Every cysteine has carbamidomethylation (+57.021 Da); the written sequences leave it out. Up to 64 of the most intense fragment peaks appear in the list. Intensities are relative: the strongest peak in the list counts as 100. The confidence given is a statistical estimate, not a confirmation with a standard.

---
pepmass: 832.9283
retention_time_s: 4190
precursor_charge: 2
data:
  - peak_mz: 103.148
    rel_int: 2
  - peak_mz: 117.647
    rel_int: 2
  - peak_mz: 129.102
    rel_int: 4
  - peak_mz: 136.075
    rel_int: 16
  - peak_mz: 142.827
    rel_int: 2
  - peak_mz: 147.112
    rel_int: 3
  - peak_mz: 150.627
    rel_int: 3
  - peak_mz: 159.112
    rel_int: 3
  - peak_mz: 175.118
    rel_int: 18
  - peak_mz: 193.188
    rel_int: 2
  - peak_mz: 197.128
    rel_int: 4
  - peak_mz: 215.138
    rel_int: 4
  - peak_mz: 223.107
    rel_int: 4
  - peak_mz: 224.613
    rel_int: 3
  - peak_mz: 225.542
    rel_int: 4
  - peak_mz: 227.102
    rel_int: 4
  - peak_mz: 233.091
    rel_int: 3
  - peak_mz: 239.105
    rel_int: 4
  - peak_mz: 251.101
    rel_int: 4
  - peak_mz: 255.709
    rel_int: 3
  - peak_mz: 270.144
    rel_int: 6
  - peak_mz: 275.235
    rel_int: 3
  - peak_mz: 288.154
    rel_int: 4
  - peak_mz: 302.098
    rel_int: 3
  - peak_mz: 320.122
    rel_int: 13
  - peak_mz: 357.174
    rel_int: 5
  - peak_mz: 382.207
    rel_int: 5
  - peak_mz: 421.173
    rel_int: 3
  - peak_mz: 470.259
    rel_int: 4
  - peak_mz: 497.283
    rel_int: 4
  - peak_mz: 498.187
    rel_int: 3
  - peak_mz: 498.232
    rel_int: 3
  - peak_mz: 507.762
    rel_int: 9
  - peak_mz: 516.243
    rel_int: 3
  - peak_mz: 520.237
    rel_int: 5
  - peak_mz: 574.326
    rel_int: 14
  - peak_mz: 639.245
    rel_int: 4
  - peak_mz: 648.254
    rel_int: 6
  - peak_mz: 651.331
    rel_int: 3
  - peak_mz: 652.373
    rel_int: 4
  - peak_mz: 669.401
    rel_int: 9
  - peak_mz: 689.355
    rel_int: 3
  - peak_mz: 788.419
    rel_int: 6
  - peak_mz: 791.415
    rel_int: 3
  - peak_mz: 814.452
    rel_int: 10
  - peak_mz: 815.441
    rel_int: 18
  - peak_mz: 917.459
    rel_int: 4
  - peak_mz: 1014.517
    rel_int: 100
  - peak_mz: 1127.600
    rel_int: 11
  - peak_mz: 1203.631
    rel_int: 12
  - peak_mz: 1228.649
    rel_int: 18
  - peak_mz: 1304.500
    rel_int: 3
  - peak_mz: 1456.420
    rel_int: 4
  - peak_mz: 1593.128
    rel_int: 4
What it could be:
1. YSSVTLPEVDGDVKR (confidence 0.99)
Error: +0.2 ppm
Residues whose order the peaks leave open: Y1-S2, S3-V4, G11-K14
Assigned peaks: [(175.118, "y1"), (574.326, "y5"), (689.355, "y6"), (788.419, "y7"), (917.459, "y8"), (1014.517, "y9"), (507.762, "y9^2+"), (1127.600, "y10"), (1228.649, "y11"), (251.101, "b2"), (651.331, "b6"), (233.091, "b2-H2O"), (320.122, "b3-H2O"), (520.237, "b5-H2O"), (223.107, "a2"), (197.128, "int. TL-H2O"), (215.138, "int. TL"), (227.102, "int. PE"), (270.144, "int. SVT-H2O"), (288.154, "int. SVT"), (136.075, "immonium Y")]

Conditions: Sample conditions: organism: Arabidopsis thaliana; strain: Col-0; material: purified chloroplasts from rosette leaves; time: about 9 weeks after sowing; medium: potting mix, short day (10 h light); extract: PreOmics iST lysis, S-trap tryptic digest. Proteolysis was carried out with trypsin. Fragmentation was carried out by HCD, with Q Exactive HF as the instrument.